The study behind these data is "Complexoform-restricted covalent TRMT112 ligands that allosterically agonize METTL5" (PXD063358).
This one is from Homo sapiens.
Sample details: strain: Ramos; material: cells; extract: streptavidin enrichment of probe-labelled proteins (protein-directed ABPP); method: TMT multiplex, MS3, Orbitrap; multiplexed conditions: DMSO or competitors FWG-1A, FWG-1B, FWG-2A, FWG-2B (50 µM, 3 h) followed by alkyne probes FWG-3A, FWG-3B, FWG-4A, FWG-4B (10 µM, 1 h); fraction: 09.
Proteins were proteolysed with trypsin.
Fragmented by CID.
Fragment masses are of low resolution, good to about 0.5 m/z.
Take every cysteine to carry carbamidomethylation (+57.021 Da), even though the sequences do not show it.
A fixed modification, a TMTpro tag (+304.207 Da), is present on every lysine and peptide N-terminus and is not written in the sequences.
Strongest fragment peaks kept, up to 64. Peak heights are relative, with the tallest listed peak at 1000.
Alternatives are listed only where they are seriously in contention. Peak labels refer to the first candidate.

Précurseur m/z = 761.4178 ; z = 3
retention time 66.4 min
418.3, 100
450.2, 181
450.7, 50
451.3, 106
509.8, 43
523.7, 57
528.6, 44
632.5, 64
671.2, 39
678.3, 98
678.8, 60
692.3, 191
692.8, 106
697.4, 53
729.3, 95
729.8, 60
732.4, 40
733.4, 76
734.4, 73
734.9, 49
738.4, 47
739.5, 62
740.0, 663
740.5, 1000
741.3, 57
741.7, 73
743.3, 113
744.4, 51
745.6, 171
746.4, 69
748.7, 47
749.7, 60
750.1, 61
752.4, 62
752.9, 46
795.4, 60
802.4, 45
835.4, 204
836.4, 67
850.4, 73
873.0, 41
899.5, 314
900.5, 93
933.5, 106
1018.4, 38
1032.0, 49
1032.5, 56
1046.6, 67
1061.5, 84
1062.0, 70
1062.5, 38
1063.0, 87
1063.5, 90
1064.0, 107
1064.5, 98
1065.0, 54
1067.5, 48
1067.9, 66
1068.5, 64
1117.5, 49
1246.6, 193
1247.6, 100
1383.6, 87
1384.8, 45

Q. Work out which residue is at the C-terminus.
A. Lysine, K.

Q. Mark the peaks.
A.
| m/z | ion |
|---|---|
| 451.3 | y1 |
| 899.5 | y5 |
| 450.2 | y5^2 |
| 418.3 | b1 |
| 933.5 | b6 |
| 1046.6 | b7 |
| 1117.5 | b8 |
| 1246.6 | b9 |
| 1383.6 | b10 |
| 692.3 | b10^2 |
| 740.5 | b11^2 |
| 900.5 | y5 13C |
| 1247.6 | b9 13C |
| 1384.8 | b10 13C |

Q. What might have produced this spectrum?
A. LLNSSNIAEHPGFM[Oxidation]K
Confidence: 99%